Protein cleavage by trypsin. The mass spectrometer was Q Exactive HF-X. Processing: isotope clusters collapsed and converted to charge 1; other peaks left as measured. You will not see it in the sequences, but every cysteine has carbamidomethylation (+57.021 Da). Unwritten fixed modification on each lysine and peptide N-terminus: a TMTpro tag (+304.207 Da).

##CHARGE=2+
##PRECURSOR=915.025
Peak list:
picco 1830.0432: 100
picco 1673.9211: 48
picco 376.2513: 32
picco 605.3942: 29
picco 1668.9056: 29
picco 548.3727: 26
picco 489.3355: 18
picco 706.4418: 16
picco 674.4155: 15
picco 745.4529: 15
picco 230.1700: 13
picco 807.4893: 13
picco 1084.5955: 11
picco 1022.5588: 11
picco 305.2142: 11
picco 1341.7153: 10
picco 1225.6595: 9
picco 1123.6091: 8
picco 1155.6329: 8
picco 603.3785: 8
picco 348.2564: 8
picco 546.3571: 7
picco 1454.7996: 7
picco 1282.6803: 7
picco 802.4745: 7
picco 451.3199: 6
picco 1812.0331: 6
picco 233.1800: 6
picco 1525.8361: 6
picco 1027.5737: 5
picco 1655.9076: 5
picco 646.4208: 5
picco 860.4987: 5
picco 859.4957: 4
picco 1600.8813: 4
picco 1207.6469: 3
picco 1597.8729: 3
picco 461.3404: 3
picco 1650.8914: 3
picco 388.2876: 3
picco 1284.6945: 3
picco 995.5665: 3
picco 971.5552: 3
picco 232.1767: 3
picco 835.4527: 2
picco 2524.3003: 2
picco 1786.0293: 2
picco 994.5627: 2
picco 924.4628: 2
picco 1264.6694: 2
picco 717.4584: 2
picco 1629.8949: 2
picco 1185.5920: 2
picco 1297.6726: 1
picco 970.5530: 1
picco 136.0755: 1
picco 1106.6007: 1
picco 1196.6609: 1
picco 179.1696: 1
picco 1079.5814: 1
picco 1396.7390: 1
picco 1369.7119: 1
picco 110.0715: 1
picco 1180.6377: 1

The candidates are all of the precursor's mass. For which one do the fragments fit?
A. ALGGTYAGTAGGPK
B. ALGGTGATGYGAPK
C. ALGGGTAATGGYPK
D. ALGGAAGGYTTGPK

ALGGAAGGYTTGPK, labeled D. b and y ions with a match: 8 for A, 6 for B, 6 for C and 19 for D.

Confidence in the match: very high, 99%
Fragment ions: immonium Y = 136.0755, intact tag = 305.2142, a_1 = 348.2564, b_1 = 376.2513, y_1 = 451.3199, a_2 = 461.3404, b_2 = 489.3355, b_3 = 546.3571, y_2 = 548.3727, b_4 = 603.3785, y_3 = 605.3942, a_5 = 646.4208, b_5 = 674.4155, y_4 = 706.4418, a_6 = 717.4584, b_6 = 745.4529, b_7 = 802.4745, y_5 = 807.4893, b_8 = 859.4957, b_8 M+1 = 860.4987, y_6 = 970.5530, a_9 = 994.5627, b_9 = 1022.5588, y_7 = 1027.5737, y_8 = 1084.5955, b_10 = 1123.6091, y_9 = 1155.6329